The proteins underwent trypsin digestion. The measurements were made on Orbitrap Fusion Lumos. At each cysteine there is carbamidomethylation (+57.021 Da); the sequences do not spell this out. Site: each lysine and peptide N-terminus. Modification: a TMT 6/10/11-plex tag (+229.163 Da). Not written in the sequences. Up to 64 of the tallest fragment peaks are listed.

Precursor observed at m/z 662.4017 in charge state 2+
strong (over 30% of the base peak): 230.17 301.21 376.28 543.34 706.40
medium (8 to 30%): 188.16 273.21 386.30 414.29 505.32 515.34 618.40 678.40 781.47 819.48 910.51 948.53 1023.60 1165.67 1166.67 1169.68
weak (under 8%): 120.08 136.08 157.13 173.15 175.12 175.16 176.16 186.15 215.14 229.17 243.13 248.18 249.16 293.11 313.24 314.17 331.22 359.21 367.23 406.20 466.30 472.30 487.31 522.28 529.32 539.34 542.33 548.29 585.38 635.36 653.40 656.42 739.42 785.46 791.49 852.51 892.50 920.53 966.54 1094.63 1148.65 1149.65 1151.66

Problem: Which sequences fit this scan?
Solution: ALEYIEK
How sure: 99%

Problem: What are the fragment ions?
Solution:
mz,ion
230.17,cleaved tag
543.34,b3
301.21,b1
706.40,b4
376.28,y1
505.32,y2
414.29,b2
273.21,a1
781.47,y4
618.40,y3
819.48,b5
910.51,y5
678.40,a4
515.34,a3
948.53,b6
1023.60,y6
386.30,a2
136.08,imm(Y)
243.13,LE internal
791.49,a5
406.20,LEY internal
487.31,y2-H2O
892.50,y5-H2O
293.11,EY internal
920.53,a6
653.40,parent-H2O 2+
215.14,LE-CO internal

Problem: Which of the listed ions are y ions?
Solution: y1, y2, y3, y4, y5 and y6.

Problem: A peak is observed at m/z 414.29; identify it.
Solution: m/z 414.29 represents b2, namely the first 2 residues (AL), charge 1+.